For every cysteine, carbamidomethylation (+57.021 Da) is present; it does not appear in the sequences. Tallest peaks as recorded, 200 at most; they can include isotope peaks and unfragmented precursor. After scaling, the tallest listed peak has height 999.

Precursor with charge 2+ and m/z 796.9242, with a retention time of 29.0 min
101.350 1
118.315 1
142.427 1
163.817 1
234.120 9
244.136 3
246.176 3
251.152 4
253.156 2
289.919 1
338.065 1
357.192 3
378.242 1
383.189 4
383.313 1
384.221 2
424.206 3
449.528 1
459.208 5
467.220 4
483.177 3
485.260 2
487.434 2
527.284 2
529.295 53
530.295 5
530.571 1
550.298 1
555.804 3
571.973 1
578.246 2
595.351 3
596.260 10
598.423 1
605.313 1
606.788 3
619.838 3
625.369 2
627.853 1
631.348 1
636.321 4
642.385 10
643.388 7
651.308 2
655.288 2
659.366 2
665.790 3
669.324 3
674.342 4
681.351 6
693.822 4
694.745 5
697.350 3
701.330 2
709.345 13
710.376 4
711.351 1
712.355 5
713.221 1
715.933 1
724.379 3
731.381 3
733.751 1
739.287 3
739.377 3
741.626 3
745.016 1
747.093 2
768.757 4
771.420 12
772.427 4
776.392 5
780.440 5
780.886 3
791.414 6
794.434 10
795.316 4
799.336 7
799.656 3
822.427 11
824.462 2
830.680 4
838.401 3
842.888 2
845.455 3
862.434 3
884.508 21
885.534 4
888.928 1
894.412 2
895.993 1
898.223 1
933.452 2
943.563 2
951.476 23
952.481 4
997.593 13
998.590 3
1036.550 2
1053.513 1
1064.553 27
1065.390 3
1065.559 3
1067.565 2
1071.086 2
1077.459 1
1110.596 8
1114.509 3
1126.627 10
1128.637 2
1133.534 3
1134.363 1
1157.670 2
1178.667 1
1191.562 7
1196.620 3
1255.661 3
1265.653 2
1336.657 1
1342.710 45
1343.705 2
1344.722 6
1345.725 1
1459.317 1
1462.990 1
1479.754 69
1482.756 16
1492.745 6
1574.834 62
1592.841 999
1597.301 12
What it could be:
* IHSEELLEIPEGVK 0.99
Modified residues: none
Monoisotopic mass: 1591.8457 Da
Precursor mass error: -7.5 ppm
Share of listed intensity explained: 82%
From protein: Large ribosomal subunit protein uL6 alpha-beta domain-containing protein (PDIGIT_LOCUS110, A0A9W4XJ65)
Species: Periconia digitata
Measured neutral mass: 1591.834 Da
Peptide ends: one end was not made by the enzyme
Order not shown by the fragments: P10-G12, V13-K14
Ions assigned: 246.176 = y2; 251.152 = b2; 383.189 = int(PEGV); 459.208 = int(SEEL); 467.220 = b4; 483.177 = int(HSEE); 485.260 = int(EELL); 529.295 = y5; 530.295 = y5 iso1; 578.246 = b5-H2O; 596.260 = b5; 619.838 = y11-NH3^2; 642.385 = y6; 643.388 = y6 iso1; 674.342 = b12^2; 681.351 = a6; 709.345 = b6; 731.381 = y13-H2O^2; 771.420 = y7; 772.427 = y7 iso1; 794.434 = a7; 822.427 = b7; 884.508 = y8; 933.452 = b8-H2O; 951.476 = b8; 952.481 = b8 iso1; 997.593 = y9; 998.590 = y9 iso1; 1064.553 = b9; 1065.559 = b9 iso1; 1126.627 = y10; 1255.661 = y11; 1342.710 = y12; 1343.705 = y12 iso1; 1479.754 = y13; 1592.841 = p

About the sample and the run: Sampled organism(s): Periconia digitata. Conditions of this sample: strain: Y3 (CNCM I-4278); material: mycelium. Digestion of the proteins employed trypsin. Spectra were acquired on timsTOF Pro.